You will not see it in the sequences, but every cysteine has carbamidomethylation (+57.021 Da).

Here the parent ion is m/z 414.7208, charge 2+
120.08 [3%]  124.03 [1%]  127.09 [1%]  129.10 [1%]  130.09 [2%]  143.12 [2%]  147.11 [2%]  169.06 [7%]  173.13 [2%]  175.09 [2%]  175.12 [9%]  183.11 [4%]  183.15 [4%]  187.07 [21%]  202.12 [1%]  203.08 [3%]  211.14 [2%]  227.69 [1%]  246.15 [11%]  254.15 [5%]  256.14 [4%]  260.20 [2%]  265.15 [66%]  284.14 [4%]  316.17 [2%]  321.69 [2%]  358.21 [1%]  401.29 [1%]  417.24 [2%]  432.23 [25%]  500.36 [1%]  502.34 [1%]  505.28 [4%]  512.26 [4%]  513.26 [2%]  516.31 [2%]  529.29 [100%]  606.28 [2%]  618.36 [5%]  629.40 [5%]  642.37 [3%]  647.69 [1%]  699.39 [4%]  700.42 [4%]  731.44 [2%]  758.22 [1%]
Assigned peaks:
175.12 → y1
246.15 → y2
432.23 → y3
529.29 → y4
265.15 → y4 2+
642.37 → y5
321.69 → y5 2+
699.39 → y6
187.07 → b2
512.26 → y4-NH3
169.06 → b2-H2O
183.15 → internal LP-CO
211.14 → internal LP
256.14 → internal PW-CO
284.14 → internal PW
Putative peptide: EGLPWAR
Estimated confidence: 99%
Modifications: none
Molecular formula: C38H57N11O10
Calculated monoisotopic mass: 827.4290 Da
Mass error: -2.3 ppm
Intensity explained: 78%
Species: Homo sapiens
Neutral mass: 827.427 Da

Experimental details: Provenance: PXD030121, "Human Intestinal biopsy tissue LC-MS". The sample analysed here came from Homo sapiens. Sample conditions: material: colon biopsy tissue; clinical group: severe ulcerative colitis; treatment: none (no infliximab history). The protein sample was treated with trypsin for digestion. Spectra from Orbitrap Exploris 480, fragmentation method HCD.